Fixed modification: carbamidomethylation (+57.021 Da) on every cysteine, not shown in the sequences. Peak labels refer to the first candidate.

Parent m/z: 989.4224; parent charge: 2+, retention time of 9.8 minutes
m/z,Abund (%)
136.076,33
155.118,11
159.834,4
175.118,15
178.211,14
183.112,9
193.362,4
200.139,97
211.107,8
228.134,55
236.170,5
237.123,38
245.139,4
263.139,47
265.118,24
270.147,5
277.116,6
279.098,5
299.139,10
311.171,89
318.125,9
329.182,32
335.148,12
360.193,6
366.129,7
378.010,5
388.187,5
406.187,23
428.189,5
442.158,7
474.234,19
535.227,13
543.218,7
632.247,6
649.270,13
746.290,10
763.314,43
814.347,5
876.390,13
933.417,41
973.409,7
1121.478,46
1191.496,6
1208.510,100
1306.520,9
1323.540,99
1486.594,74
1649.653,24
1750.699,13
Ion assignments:
136.076	imm. Y
175.118	y1
200.139	a2
211.107	b2-NH3
228.134	b2
237.123	internal-TY-CO
265.118	internal-TY
279.098	internal-YD
311.171	b3-H2O
318.125	y2-NH3
329.182	b3
335.148	y2
366.129	internal-YDS
406.187	y3
442.158	internal-YYD
474.234	b4-H2O
535.227	y4
632.247	y5-NH3
649.270	y5
746.290	y6-NH3
763.314	y6
876.390	y7
933.417	y8
973.409	y9-NH3
1121.478	y10
1191.496	y11-NH3
1208.510	y11
1306.520	y12-NH3
1323.540	y12
1486.594	y13
1649.653	y14
1750.699	y15
Top candidate: NITYYDSMGGINNEACR (prob. 99%)
Observed mass: 1976.830 Da
Stretches of unproven order: N1-I2, M8-G9

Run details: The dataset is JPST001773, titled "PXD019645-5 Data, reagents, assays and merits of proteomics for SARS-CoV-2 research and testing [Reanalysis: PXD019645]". Digest: trypsin. The peptides were measured on Orbitrap Fusion Lumos.